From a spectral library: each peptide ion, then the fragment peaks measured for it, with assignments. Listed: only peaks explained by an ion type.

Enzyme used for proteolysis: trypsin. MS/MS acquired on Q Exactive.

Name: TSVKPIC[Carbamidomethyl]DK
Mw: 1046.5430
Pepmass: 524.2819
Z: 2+
productMz: [129.103, 130.087, 133.044, 147.113, 161.093, 171.077, 183.150, 189.087, 211.145, 226.156, 228.171, 262.140, 270.145, 276.065, 316.659, 371.176, 404.162, 405.146, 422.171, 473.753, 486.202, 535.255, 614.293, 632.310, 742.394, 743.383, 760.402, 859.468]
i: [100, 10, 2, 15, 16, 12, 11, 21, 8, 1, 9, 7, 7, 5, 2, 11, 4, 3, 39, 2, 14, 9, 8, 74, 4, 2, 22, 2]
annotation: ["y1-18", "y1-17", "imm. C(cam)", "y1", "a2", "b2-18", "int. PI-28", "b2", "int. PI", "int. KP", "int. VK", "y2", "b3-18", "int. C[Carbamidomethyl]D", "y5^2+", "int. PIC[Carbamidomethyl]", "y3-18", "y3-17", "y3", "y8^2+", "int. PIC[Carbamidomethyl]D", "y4", "y5-18", "y5", "y6-18", "y6-17", "y6", "y7"]
Probability correct: 0.99

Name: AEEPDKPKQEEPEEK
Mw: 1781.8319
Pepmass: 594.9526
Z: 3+
productMz: [129.103, 130.087, 147.113, 173.093, 185.092, 199.108, 201.088, 209.092, 213.088, 226.154, 227.103, 231.098, 241.081, 244.130, 258.146, 259.093, 276.156, 338.134, 341.183, 356.147, 502.252, 612.302, 631.291, 718.850, 871.369, 888.395, 1113.547, 1241.641, 1453.716, 1564.740]
i: [77, 19, 19, 100, 4, 8, 80, 9, 13, 14, 14, 5, 6, 16, 23, 9, 20, 3, 15, 13, 40, 12, 5, 2, 5, 4, 37, 9, 38, 17]
annotation: ["y1-18", "y1-17", "y1", "a2", "int. PD-28", "int. EP-28", "b2", "int. EP-18", "int. PD", "int. KP", "int. EP", "int. EE-28", "int. EE-18", "int. DK", "y2-18", "int. EE", "y2", "int. EEP-18", "int. PDK", "int. EEP", "y4", "int. PKQEE", "y5", "y12-17^2+", "y7-17", "y7", "y9", "y10", "y12", "y13-18"]
Probability correct: 0.99

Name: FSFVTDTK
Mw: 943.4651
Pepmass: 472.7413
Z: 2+
productMz: [120.082, 129.103, 130.087, 147.113, 173.129, 183.114, 201.124, 207.114, 217.081, 219.150, 230.150, 235.109, 247.145, 248.161, 318.130, 334.179, 345.179, 363.189, 446.225, 464.236, 563.307, 710.378, 797.407]
i: [100, 10, 4, 7, 2, 1, 3, 19, 3, 7, 4, 9, 3, 21, 2, 1, 1, 4, 3, 13, 7, 5, 6]
annotation: ["imm. F", "y1-18", "y1-17", "y1", "int. VT-28", "int. VT-18", "int. VT", "a2", "int. TD", "int. FV-28", "y2-18", "b2", "int. FV", "y2", "int. TDT", "int. SFV", "y3-18", "y3", "y4-18", "y4", "y5", "y6", "y7"]
Probability correct: 0.99

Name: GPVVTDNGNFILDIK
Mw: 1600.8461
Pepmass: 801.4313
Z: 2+
productMz: [120.081, 127.087, 129.103, 130.086, 147.113, 155.082, 169.134, 197.128, 201.123, 226.155, 236.140, 254.150, 260.197, 319.138, 342.202, 375.223, 488.303, 601.386]
i: [11, 48, 21, 11, 22, 100, 16, 10, 4, 26, 4, 50, 24, 3, 3, 7, 6, 3]
annotation: ["imm. F", "a2", "y1-18", "y1-17", "y1", "b2", "int. PV-28", "int. PV", "int. VT", "a3", "b3-18", "b3", "y2", "int. GNF", "int. ILD", "y3", "y4", "y5"]
Probability correct: 0.99

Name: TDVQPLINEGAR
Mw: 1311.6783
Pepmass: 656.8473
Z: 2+
productMz: [101.071, 129.066, 158.092, 175.118, 183.149, 187.107, 189.087, 211.144, 215.103, 217.082, 228.134, 286.151, 298.140, 303.178, 316.151, 432.218, 490.269, 546.264, 659.346, 772.429, 852.457, 869.483, 980.508]
i: [11, 2, 2, 8, 9, 2, 10, 7, 2, 36, 9, 1, 1, 10, 9, 1, 3, 11, 8, 8, 4, 100, 11]
annotation: ["imm. Q", "int. GA", "y1-17", "y1", "int. PL-28", "int. DV-28", "a2", "int. PL", "int. DV", "b2", "int. VQ", "y3-17", "b3-18", "y3", "b3", "y4", "y9-18^2+", "y5", "y6", "y7", "y8-17", "y8", "y9-17"]
Probability correct: 0.99